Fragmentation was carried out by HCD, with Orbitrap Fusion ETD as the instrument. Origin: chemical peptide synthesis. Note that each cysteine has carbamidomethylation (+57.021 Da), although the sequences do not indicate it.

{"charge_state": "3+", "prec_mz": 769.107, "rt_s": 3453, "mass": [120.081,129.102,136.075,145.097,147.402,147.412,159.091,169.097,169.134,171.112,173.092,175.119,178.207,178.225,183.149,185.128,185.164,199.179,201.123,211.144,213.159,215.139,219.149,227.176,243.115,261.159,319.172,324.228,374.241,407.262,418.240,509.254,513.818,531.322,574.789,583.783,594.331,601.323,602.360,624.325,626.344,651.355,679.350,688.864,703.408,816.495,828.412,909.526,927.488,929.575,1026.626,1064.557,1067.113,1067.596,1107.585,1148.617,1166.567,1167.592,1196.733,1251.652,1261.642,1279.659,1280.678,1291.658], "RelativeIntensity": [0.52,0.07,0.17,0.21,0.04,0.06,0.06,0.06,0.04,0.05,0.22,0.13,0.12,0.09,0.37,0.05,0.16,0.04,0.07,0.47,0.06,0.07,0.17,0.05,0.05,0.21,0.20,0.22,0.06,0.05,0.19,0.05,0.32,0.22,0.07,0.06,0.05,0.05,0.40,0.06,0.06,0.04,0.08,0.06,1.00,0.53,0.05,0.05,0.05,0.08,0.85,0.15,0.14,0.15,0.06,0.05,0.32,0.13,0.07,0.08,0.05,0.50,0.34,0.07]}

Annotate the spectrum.
175.12 y1
319.17 y3
418.24 y4
531.32 y5
602.36 y6
703.41 y7
816.50 y8
929.58 y9
1026.63 y10
513.82 y10 2+
1196.73 y12
909.53 y18 2+
173.09 b2
601.32 b6
1166.57 b12
1279.66 b13
688.86 b14 2+
574.79 b12-H2O 2+
1261.64 b13-H2O
145.10 a2
1251.65 a13
171.11 internal LG
183.15 internal LP-CO
185.13 internal AL
185.16 internal LV-CO
199.18 internal LL-CO
201.12 internal SL
211.14 internal LP
213.16 internal LV
215.14 internal IT
227.18 internal LL
324.23 internal LPL
1280.68 b13 isotope

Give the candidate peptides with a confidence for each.
TASDLLGNHSLGLPLITALVGSR
Probability correct: 90%

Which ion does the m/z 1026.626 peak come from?
Peak m/z 1026.626 -> y10: the last 10 residues (PLITALVGSR), charge 1+.

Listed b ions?
b2, b6, b12, b13 and b14.

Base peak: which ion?
m/z 703.408 is labelled y7, which refers to the last 7 residues (TALVGSR), charge 1+.

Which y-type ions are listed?
y1, y3, y4, y5, y6, y7, y8, y9, y10, y12 and y18.